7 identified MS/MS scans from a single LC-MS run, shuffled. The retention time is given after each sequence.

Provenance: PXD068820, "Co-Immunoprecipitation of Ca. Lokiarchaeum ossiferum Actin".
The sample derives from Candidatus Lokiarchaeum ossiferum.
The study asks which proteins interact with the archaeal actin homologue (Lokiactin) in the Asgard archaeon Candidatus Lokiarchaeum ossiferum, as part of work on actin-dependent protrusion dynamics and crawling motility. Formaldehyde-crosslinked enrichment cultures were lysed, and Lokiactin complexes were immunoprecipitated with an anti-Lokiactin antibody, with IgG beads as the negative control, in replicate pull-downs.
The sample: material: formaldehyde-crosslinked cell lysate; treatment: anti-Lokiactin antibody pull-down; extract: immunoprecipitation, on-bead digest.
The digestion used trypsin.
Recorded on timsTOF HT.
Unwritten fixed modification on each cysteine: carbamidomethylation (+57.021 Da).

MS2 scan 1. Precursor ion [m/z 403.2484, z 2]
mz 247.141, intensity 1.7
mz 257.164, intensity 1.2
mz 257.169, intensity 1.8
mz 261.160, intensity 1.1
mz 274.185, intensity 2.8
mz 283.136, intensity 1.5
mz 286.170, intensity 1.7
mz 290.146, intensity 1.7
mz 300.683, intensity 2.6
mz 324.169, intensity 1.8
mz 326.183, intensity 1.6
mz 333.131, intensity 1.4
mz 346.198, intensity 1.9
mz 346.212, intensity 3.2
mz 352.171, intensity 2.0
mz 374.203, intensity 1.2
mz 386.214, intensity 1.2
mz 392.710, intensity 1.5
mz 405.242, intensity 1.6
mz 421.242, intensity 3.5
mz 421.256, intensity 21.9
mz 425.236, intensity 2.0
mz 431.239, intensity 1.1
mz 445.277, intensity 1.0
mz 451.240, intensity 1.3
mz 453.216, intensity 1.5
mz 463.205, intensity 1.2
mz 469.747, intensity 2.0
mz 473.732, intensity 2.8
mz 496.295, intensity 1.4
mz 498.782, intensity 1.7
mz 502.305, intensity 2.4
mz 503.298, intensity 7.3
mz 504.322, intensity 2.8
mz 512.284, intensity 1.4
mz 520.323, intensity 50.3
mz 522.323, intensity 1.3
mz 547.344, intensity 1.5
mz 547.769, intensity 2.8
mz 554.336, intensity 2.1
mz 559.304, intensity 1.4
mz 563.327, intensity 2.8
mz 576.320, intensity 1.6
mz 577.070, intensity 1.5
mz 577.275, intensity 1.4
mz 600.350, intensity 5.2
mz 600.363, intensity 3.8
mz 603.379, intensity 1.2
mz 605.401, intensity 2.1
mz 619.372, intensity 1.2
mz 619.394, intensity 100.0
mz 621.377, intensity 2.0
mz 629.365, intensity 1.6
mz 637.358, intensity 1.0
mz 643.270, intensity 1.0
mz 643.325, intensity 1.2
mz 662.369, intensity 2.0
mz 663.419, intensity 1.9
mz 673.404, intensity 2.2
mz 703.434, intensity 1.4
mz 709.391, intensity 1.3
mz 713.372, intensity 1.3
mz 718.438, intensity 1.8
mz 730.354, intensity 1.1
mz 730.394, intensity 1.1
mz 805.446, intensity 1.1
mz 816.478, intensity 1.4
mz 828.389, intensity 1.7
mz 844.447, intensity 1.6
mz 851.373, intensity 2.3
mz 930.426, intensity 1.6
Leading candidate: SVVVFVR, probability 0.95
Labelled peaks:
y2-NH3	257.16
y2	274.19
int(VVF)	346.21
y3	421.26
y4-NH3	503.30
y4	520.32
y5	619.39
Eluted at 36.7 min

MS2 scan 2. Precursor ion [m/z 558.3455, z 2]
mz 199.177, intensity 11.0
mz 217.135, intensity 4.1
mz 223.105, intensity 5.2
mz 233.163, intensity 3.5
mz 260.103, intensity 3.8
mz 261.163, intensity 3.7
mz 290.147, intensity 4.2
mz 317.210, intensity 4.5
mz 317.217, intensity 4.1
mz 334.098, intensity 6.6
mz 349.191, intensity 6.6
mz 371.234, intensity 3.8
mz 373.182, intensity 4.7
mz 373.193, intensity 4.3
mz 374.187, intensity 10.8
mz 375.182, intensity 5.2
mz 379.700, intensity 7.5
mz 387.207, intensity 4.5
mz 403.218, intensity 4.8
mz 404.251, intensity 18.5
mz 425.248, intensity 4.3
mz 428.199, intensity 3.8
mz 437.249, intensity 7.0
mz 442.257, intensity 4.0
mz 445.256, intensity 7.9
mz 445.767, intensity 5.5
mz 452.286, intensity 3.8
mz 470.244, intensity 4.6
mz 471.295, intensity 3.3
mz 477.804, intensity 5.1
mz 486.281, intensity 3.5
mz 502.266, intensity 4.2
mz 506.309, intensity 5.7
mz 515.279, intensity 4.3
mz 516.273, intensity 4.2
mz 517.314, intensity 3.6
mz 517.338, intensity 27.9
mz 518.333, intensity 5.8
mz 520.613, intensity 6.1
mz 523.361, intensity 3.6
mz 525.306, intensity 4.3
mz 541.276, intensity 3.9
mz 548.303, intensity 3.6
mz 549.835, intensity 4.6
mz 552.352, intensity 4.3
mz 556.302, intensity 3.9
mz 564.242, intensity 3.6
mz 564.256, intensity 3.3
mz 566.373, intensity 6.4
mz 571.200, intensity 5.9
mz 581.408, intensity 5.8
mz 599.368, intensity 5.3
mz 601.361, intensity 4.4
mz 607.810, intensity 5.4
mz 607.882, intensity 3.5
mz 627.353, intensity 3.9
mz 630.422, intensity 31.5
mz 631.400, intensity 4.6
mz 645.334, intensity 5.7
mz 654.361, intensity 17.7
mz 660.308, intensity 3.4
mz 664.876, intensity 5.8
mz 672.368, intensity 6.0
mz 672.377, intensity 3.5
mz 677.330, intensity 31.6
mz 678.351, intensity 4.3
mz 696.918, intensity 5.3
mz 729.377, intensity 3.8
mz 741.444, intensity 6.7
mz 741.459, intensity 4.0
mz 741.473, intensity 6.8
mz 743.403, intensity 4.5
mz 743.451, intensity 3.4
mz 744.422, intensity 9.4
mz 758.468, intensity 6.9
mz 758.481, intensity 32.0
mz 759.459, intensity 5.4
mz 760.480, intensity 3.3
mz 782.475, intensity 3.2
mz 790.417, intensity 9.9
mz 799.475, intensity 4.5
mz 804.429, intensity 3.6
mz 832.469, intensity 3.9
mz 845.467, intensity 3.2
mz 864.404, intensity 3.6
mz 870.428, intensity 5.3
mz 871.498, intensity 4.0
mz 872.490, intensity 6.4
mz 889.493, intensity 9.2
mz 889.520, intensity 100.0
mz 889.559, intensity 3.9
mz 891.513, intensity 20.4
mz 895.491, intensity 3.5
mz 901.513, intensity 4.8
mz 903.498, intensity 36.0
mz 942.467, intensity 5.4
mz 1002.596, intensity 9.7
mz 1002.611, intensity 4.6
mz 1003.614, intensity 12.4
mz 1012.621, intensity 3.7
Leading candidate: IIMQLLSVAK, probability 0.99
Labelled peaks:
a2	199.18
y3	317.22
y7-NH3²⁺	371.23
int(IMQ)	373.19
y4	404.25
y8²⁺	445.26
b4	486.28
y5	517.34
precursor-NH3²⁺	549.84
b5	599.37
y6	630.42
y7-NH3	741.44
y7	758.48
b7	799.48
y8-H2O	871.50
y8-NH3	872.49
y8	889.52
y9	1002.60
Eluted at 52.0 min

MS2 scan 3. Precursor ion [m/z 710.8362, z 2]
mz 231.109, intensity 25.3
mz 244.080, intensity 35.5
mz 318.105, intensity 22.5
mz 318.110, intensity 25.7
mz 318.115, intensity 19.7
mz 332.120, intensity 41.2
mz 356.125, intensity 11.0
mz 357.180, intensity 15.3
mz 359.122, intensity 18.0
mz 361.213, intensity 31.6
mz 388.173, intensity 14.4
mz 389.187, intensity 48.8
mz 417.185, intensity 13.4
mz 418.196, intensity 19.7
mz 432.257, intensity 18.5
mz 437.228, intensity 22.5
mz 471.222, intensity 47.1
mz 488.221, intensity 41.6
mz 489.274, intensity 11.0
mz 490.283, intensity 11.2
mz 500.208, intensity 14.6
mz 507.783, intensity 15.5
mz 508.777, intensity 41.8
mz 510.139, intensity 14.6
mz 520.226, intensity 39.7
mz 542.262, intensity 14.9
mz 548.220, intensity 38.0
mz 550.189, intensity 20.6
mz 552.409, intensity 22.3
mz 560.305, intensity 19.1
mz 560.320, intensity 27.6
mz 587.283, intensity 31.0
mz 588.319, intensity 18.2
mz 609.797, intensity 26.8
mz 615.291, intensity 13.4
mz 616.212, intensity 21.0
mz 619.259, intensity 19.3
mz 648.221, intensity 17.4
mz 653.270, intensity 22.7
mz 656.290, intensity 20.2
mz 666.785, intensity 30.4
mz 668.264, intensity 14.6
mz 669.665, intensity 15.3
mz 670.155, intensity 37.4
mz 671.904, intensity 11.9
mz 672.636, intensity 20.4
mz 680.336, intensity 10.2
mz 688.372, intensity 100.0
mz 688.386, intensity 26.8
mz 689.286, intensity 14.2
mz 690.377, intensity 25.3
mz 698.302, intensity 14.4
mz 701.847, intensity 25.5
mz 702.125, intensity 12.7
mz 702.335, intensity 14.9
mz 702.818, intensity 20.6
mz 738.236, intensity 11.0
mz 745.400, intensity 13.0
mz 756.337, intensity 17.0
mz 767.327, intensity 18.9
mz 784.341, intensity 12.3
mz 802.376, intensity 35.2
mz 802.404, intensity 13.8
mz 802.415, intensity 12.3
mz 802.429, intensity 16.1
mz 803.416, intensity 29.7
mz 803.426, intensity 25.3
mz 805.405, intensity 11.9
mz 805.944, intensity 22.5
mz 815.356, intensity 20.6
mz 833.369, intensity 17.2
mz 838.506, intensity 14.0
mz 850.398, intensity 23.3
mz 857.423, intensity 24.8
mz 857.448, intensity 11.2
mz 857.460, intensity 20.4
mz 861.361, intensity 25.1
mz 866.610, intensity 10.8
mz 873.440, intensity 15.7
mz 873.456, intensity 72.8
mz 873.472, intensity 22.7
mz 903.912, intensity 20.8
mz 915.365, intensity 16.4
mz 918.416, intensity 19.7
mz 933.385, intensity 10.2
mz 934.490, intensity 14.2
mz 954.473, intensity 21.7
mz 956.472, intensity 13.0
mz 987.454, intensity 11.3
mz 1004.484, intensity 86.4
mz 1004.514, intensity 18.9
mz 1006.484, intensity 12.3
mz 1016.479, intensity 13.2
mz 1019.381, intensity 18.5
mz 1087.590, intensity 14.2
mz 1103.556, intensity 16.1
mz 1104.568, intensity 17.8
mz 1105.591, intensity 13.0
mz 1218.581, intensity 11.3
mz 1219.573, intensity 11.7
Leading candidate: MADVMANQAGASVR, probability 0.99
Labelled peaks:
b3	318.11
y3	361.21
a4	389.19
b4	417.19
y4	432.26
y9²⁺	437.23
y5	489.27
a5	520.23
b5	548.22
y6	560.32
y12²⁺	609.80
b6	619.26
y7	688.37
precursor-NH3²⁺	702.34
y8	802.42
b8	861.36
y9	873.46
b9-NH3	915.37
y10-NH3	987.45
y10	1004.48
y11	1103.56
y11 13C	1104.57
y12	1218.58
Eluted at 29.8 min

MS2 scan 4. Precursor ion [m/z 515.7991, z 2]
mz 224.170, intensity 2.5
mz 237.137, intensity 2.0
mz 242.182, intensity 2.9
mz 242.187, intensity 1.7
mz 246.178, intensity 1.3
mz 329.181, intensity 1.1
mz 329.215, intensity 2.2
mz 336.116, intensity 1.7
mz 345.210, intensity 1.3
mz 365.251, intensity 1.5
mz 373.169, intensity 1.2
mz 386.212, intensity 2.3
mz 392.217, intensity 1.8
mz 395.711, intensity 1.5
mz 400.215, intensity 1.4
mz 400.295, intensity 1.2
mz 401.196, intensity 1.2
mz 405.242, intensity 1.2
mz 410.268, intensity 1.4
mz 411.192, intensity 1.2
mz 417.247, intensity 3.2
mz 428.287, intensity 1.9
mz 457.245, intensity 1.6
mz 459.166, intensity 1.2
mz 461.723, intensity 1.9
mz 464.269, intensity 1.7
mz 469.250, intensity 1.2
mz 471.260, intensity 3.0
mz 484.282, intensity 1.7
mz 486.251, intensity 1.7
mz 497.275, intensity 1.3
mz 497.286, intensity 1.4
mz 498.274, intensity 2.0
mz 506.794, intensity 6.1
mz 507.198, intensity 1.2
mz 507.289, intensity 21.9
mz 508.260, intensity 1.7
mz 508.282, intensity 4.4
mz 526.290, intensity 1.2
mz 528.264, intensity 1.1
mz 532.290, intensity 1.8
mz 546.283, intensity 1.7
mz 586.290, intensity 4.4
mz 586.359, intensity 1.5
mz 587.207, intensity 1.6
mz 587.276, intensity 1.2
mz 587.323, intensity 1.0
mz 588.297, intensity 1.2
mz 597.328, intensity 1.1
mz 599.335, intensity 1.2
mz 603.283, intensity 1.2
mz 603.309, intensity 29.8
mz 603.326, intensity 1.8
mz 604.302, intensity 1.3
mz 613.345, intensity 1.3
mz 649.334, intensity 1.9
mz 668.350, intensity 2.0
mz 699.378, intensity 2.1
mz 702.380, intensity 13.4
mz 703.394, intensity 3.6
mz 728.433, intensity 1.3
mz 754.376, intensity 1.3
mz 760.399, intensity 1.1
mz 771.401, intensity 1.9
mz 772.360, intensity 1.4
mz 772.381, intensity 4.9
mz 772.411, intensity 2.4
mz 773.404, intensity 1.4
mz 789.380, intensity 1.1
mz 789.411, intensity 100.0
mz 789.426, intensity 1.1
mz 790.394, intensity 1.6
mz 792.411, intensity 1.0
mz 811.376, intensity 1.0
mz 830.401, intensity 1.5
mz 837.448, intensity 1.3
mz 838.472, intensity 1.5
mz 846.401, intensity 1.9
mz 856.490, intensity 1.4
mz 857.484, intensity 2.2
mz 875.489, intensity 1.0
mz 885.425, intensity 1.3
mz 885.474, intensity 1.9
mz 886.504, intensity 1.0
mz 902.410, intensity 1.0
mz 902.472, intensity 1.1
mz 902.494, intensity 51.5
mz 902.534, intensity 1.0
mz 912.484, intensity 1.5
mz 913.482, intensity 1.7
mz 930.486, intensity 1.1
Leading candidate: KLSVGELER, probability 0.99
Labelled peaks:
b2	242.19
b3	329.22
y3-NH3	400.22
a4	400.30
y3	417.25
b4	428.29
precursor-H2O²⁺	506.79
precursor-NH3²⁺	507.29
y4	546.28
y5-NH3	586.29
b6-NH3	597.33
y5	603.31
y6	702.38
y7-H2O	771.40
y7-NH3	772.38
y7	789.41
b8-H2O	838.47
b8	856.49
y8-NH3	885.47
y8	902.49
Eluted at 27.8 min

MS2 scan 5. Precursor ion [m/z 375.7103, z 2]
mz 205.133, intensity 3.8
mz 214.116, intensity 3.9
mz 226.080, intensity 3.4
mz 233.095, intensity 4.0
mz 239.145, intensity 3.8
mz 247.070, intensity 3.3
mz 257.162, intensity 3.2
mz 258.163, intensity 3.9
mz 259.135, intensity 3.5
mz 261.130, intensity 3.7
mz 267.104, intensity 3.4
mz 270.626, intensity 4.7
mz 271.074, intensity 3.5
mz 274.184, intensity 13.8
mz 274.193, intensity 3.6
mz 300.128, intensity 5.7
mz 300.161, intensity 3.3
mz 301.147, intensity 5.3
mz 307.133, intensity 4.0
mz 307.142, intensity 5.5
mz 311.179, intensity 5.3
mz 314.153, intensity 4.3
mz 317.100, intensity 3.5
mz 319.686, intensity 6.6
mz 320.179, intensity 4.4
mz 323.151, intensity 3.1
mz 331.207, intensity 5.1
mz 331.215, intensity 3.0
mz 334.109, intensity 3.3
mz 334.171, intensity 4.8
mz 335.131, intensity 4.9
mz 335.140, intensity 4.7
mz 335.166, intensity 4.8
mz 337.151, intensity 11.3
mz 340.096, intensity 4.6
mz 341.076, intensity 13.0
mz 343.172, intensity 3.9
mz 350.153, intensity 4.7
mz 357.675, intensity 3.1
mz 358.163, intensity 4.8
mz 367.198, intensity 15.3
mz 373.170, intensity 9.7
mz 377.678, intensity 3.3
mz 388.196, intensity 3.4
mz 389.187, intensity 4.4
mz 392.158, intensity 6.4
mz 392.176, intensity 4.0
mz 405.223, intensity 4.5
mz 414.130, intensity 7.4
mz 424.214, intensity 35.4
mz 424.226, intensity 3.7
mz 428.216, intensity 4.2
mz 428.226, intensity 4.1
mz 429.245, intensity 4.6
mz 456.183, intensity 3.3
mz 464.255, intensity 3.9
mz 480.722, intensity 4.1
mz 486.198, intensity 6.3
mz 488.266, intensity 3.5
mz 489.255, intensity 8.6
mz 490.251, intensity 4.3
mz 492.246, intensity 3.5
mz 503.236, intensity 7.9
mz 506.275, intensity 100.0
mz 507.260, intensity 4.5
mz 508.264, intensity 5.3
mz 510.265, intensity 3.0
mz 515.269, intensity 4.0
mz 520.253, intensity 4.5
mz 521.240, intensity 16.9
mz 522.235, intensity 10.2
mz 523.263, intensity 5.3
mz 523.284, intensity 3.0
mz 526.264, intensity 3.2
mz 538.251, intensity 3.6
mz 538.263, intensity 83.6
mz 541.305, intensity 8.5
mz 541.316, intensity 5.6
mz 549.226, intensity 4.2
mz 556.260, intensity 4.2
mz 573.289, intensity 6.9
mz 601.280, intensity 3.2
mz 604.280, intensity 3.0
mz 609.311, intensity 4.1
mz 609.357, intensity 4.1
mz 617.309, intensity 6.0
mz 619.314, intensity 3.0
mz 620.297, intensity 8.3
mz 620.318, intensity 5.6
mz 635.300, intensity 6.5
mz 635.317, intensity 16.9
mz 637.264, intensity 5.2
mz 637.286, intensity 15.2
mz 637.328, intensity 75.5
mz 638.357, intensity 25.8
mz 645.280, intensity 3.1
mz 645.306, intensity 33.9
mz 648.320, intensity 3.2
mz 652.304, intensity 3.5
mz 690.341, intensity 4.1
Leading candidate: IVNGYGK, probability 0.90
Labelled peaks:
y3	367.20
int(NGYG)	392.16
y4	424.21
y5-NH3	521.24
y5	538.26
y6-NH3	620.30
y6	637.33
Eluted at 16.0 min

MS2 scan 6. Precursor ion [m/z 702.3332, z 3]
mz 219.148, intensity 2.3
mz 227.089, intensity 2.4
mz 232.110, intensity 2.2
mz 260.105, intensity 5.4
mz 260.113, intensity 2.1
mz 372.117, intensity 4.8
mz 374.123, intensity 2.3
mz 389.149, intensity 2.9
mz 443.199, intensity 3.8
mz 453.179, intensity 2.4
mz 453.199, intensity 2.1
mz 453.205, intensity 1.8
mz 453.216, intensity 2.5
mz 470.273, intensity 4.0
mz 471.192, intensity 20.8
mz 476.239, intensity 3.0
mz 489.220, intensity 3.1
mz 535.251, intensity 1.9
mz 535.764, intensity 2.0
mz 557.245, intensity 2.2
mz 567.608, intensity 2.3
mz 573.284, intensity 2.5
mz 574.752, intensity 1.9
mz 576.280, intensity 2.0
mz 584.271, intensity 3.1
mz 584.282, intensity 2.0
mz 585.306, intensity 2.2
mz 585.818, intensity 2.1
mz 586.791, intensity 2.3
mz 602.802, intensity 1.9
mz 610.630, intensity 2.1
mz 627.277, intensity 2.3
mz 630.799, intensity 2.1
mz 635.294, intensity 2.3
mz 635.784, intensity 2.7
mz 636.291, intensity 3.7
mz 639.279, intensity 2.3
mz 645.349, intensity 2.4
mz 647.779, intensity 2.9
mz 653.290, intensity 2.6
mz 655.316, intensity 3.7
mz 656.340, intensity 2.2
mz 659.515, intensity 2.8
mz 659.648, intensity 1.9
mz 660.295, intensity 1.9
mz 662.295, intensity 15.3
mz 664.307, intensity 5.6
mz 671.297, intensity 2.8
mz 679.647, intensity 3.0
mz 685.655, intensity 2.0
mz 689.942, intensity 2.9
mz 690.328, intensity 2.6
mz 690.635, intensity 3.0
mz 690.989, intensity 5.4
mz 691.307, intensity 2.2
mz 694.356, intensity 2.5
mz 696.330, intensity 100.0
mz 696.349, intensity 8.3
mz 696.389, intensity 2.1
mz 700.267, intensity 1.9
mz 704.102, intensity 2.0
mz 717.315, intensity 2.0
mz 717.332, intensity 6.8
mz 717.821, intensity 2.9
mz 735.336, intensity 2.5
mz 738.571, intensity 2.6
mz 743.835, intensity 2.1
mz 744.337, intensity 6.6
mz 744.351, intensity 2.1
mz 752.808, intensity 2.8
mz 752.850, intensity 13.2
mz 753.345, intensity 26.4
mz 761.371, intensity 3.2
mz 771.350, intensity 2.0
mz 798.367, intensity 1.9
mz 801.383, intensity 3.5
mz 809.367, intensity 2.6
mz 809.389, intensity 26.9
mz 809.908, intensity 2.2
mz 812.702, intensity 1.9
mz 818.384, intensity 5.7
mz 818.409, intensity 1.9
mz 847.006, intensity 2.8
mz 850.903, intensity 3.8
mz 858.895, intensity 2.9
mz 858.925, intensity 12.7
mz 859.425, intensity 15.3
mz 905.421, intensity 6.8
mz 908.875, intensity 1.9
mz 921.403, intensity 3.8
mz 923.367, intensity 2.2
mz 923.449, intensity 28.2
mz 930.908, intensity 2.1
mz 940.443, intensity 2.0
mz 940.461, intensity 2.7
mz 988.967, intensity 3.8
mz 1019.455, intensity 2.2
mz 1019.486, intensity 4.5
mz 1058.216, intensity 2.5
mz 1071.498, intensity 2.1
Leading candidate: QMEVLAREENSGVDDADVK, probability 0.99
Labelled peaks:
a2	232.11
b2	260.11
b3-NH3	372.12
b3	389.15
y9²⁺	453.22
int(LARE)	470.27
b4-NH3	471.19
b9-NH3²⁺	535.25
y11²⁺	574.75
b5-NH3	584.27
b11-H2O²⁺	635.29
b11-NH3²⁺	635.78
b11-NH3²⁺ 13C	636.29
y12²⁺	639.28
b6-NH3	655.32
y18³⁺	659.65
y6	662.30
b12-NH3²⁺	664.31
precursor-H2O³⁺	696.33
y13²⁺	717.33
y14-H2O²⁺	743.84
y7-NH3	744.34
y14²⁺	752.85
y7	761.37
b14-NH3²⁺	771.35
y15²⁺	809.39
y8	818.38
y16²⁺	858.93
y16²⁺ 13C	859.43
y9	905.42
b17-H2O²⁺	921.40
y17²⁺	923.45
b8-NH3	940.46
y18²⁺	988.97
y10	1019.46
Eluted at 32.7 min

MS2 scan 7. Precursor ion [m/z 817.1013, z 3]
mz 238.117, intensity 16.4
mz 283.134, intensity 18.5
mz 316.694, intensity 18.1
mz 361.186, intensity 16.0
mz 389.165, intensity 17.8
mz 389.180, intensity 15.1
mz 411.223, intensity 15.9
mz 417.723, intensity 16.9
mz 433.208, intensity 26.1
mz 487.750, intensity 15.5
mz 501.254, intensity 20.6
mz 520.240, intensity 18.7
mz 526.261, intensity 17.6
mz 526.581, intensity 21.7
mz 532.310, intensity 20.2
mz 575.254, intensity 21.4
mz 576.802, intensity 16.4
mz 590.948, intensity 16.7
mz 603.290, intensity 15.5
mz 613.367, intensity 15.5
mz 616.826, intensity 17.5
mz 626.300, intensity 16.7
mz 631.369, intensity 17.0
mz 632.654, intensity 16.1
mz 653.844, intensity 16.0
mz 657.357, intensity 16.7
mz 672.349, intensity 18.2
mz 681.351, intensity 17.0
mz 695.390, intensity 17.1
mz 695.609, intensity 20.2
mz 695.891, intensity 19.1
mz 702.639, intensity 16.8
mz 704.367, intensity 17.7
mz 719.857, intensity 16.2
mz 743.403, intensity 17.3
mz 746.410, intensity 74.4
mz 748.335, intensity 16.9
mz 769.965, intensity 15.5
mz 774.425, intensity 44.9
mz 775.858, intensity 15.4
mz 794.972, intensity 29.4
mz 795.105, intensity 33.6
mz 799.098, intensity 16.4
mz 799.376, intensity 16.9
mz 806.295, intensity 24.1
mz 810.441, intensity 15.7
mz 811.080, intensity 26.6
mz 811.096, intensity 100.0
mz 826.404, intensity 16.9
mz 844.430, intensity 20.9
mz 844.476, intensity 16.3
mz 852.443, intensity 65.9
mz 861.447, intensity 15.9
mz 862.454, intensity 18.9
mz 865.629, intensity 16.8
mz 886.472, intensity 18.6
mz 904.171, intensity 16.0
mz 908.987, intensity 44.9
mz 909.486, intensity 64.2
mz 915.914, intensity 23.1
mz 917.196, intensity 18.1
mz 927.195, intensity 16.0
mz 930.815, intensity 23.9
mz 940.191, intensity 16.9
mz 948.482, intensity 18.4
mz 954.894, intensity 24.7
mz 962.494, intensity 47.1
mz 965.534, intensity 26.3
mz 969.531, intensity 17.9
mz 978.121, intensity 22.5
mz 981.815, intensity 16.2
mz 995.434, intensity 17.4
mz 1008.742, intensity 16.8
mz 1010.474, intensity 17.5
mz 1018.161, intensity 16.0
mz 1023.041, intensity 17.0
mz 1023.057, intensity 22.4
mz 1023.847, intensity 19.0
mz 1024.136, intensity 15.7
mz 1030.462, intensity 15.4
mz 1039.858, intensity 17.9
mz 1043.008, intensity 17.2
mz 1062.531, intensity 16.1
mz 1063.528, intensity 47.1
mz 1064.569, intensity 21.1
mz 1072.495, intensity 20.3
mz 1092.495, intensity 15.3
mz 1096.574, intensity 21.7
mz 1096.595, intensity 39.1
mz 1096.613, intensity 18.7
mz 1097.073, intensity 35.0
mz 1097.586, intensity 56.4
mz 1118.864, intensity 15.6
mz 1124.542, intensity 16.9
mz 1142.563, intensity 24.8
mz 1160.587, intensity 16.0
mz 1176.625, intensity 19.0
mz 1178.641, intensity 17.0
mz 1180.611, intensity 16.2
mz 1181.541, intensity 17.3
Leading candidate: EKFDIIADEVIITTDDGTIGRK, probability 0.99
Labelled peaks:
b4	520.24
b6	746.41
precursor-H2O³⁺	811.10
b15²⁺	852.44
y8	861.45
y17²⁺	908.99
y17²⁺ 13C	909.49
y9	962.49
y18²⁺	965.53
y19²⁺	1023.04
y10	1063.53
y20²⁺	1096.57
y20²⁺ 13C	1097.07
b10-H2O	1142.56
b10	1160.59
y11	1176.63
Eluted at 53.0 min